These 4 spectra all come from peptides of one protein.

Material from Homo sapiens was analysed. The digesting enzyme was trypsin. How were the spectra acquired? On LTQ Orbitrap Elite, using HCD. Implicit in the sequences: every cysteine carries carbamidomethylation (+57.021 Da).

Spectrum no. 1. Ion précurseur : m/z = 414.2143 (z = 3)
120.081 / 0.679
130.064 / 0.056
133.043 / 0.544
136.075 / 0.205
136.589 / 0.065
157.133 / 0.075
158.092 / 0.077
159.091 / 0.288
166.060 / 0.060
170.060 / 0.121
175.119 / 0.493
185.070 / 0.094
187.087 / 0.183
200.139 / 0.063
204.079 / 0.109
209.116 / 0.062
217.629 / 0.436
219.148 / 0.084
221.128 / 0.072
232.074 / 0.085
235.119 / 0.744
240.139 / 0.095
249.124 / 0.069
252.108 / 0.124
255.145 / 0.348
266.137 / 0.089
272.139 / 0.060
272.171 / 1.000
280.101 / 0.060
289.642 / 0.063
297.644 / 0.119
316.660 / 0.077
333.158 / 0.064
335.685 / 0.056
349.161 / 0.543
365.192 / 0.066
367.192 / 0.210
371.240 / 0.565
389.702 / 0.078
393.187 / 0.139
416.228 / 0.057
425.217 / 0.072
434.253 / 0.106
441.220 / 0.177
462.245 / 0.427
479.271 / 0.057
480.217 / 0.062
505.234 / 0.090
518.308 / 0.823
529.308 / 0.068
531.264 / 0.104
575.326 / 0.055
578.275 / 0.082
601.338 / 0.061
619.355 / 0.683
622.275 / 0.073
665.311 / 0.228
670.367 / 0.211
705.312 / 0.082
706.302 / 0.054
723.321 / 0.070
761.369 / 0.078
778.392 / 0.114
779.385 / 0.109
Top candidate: PHNICTFVPR
Certainty: confident, 99%
Lower-ranked matches: nothing close
Fragment annotation:
175.12,y1
272.17,y2
136.59,y2^2
371.24,y3
518.31,y4
619.36,y5
779.39,y6
235.12,b2
349.16,b3
462.25,b4
622.28,b5
723.32,b6
158.09,y1-NH3
255.15,y2-NH3
761.37,y6-H2O
705.31,b6-H2O
706.30,b6-NH3
434.25,a4
221.13,internal-TF-CO
249.12,internal-TF
252.11,internal-HN
365.19,internal-HNI
120.08,imm F
133.04,imm C(cam)

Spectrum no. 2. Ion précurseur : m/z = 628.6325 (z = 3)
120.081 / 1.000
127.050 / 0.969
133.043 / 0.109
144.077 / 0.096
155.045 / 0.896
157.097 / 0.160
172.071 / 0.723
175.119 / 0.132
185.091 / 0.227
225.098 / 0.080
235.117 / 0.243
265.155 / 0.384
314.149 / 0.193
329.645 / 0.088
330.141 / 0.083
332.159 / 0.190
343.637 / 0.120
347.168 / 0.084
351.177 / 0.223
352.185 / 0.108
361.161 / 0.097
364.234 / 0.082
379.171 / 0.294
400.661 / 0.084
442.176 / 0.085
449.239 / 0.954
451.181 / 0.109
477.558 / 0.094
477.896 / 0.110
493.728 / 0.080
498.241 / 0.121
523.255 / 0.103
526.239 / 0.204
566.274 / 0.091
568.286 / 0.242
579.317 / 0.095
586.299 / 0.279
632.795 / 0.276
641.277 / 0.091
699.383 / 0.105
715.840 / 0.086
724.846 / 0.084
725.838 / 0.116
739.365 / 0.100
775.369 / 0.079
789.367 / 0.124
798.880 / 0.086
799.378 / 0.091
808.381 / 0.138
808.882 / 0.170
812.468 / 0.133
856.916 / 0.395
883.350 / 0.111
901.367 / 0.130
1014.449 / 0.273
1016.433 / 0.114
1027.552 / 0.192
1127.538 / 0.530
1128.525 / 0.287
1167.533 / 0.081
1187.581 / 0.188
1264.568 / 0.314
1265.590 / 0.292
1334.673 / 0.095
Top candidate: GNPGSHFCGGTLIHPSFV
Certainty: confident, 99%
Lower-ranked matches: nothing close
Fragment annotation:
265.16,y2
352.19,y3
449.24,y4
586.30,y5
699.38,y6
812.47,y7
1027.55,y10
1187.58,y11
1334.67,y12
808.38,y15^2
856.92,y16^2
172.07,b2
568.29,y5-H2O
799.38,y15-H2O^2
155.05,b2-NH3
641.28,b13-NH3^2
144.08,a2
157.10,internal-PS-CO
185.09,internal-PS
225.10,internal-SH
235.12,internal-HP
314.15,internal-PSF-H2O
332.16,internal-PSF
364.23,internal-LIH
379.17,internal-PGSH
526.24,internal-PGSHF
120.08,imm F
133.04,imm C(cam)
808.88,y15^2 isotope

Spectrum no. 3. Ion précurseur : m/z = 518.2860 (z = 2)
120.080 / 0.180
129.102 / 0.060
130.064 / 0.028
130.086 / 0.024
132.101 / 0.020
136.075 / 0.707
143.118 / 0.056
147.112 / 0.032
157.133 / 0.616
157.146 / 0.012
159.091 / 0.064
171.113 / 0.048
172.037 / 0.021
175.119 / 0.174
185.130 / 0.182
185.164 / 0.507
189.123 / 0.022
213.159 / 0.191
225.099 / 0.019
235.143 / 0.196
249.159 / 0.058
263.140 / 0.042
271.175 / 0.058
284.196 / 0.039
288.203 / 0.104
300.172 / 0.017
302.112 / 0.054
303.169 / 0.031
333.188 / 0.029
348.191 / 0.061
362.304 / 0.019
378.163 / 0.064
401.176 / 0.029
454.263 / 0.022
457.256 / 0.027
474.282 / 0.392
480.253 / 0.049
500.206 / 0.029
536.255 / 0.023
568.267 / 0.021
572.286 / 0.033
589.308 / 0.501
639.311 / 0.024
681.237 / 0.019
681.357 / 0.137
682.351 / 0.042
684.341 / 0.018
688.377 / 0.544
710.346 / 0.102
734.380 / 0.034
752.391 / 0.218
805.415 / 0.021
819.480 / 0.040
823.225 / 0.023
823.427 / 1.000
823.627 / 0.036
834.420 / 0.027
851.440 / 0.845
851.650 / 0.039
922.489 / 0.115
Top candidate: ALYVDWIR
Certainty: confident, 99%
Lower-ranked matches: nothing close
Fragment annotation:
175.12,y1
288.20,y2
474.28,y3
589.31,y4
688.38,y5
851.44,y6
185.13,b2
348.19,b3
271.18,y2-NH3
457.26,y3-NH3
572.29,y4-NH3
834.42,y6-NH3
157.13,a2
235.14,internal-YV-CO
263.14,internal-YV
300.17,internal-WI
302.11,internal-DW
378.16,internal-YVD
136.08,imm Y
159.09,imm W

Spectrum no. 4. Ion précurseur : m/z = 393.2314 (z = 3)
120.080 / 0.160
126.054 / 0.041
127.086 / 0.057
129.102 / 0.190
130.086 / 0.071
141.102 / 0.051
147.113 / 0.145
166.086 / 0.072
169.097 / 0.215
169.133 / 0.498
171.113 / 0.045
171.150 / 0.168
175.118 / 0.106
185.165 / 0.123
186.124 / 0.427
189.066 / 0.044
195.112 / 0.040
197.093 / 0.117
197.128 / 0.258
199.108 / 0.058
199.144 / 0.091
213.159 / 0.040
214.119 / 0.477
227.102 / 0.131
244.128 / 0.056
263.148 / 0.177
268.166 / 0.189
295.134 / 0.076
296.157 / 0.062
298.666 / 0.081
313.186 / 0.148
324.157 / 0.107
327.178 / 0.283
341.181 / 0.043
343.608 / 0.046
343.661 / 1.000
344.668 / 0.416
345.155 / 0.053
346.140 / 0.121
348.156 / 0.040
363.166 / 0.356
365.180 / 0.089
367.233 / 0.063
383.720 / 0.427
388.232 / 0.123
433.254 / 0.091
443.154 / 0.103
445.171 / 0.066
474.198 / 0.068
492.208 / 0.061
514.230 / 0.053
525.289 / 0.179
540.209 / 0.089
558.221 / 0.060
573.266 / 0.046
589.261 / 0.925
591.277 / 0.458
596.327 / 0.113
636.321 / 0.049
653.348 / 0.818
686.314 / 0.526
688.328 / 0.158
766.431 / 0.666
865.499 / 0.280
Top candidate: VNVVLGAHNVR
Certainty: confident, 99%
Lower-ranked matches: nothing close
Fragment annotation:
175.12,y1
388.23,y3
525.29,y4
263.15,y4^2
596.33,y5
298.67,y5^2
653.35,y6
327.18,y6^2
766.43,y7
383.72,y7^2
865.50,y8
433.25,y8^2
214.12,b2
313.19,b3
636.32,y6-NH3
197.09,b2-NH3
296.16,b3-NH3
186.12,a2

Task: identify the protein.
Myeloblastin (PRTN3, P24158).

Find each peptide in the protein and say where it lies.
GNPGSHFCGGTLIHPSFV (49-66), VNVVLGAHNVR (81-91), PHNICTFVPR (184-193), ALYVDWIR (237-244).

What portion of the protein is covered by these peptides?
Covered residues: 47/256 (18%).